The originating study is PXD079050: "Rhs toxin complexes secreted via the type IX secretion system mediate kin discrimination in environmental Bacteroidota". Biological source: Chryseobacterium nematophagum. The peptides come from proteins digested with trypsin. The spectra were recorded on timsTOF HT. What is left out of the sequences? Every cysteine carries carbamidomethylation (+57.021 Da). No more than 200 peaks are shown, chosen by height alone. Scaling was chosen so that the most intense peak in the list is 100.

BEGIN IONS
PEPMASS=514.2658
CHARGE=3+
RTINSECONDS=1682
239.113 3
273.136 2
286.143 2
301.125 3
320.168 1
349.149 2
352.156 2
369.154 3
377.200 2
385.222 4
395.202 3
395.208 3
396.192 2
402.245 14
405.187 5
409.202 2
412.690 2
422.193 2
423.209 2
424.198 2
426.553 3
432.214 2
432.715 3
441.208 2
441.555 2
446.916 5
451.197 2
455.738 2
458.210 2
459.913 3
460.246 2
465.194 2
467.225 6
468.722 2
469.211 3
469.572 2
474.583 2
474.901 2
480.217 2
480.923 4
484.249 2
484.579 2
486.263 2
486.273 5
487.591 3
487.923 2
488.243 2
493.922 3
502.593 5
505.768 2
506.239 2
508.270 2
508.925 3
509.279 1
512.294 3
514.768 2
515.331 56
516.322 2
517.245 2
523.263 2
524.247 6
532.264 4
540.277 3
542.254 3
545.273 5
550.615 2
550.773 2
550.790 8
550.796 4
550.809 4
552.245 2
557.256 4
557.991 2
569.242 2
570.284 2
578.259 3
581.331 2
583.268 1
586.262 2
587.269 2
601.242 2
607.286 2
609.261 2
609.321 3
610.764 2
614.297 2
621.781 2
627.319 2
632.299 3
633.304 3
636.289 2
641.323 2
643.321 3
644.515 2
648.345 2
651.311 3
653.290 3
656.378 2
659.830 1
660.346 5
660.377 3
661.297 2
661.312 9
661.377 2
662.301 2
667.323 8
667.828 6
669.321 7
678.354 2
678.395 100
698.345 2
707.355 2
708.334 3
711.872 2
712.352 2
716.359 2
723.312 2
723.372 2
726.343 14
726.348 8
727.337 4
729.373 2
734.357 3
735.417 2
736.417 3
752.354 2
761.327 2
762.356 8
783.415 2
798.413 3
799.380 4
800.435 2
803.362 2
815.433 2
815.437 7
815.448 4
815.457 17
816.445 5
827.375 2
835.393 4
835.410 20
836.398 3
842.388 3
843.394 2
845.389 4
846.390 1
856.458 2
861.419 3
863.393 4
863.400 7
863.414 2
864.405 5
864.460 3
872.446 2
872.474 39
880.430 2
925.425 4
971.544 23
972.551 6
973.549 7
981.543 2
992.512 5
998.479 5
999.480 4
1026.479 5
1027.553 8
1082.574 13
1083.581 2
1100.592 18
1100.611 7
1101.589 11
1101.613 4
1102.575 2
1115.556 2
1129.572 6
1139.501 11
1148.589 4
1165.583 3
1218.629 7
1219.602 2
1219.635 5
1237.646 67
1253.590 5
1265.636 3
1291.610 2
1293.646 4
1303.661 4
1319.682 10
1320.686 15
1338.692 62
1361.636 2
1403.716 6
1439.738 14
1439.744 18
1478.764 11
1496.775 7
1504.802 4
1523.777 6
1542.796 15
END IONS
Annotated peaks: y3 +NLR = 402.245, y5 +YL = 678.395, y6 +H = 815.457, y7 +G = 872.474, y8 +V = 971.544, y8^2+ = 486.273, y9 +E = 1100.592, y9^2+ = 550.796, y10 +H = 1237.646, y11 +T = 1338.692, y12 +T = 1439.738, b4 = 441.208, b6 +EV = 669.321, b7 +G = 726.343, b8 +H = 863.400, b10^2+ +YL = 570.284, b11 +N = 1253.590, y3-NH3 = 385.222, y9-H2O = 1082.574, y11-H2O = 1320.686, b3-H2O = 286.143, b5-H2O = 552.245, b6-H2O = 651.311, b7-H2O = 708.334, b8-H2O = 845.389, a6 = 641.323, a7 = 698.345, a8 = 835.410, p-H2O^3+ = 508.270, internal TH = 239.113, internal THEV = 467.225, b8-H2O M+1 = 846.390, b8 M+1 = 864.405, y8 M+1 = 972.551, y8 M+2 = 973.549, y9-H2O M+1 = 1083.581, y9 M+1 = 1101.589
Peptide: TTTHEVGHYLNLR, 0.99
Modifications: none | Molecular formula: C67H105N21O21 | Theoretical neutral mass: 1539.7794 Da | Precursor error: -2.5 ppm | Share of listed intensity explained: 47% | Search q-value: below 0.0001 | Precursor neutral mass: 1539.776 Da | Order not shown by the fragments: Y9-L10, L12-R13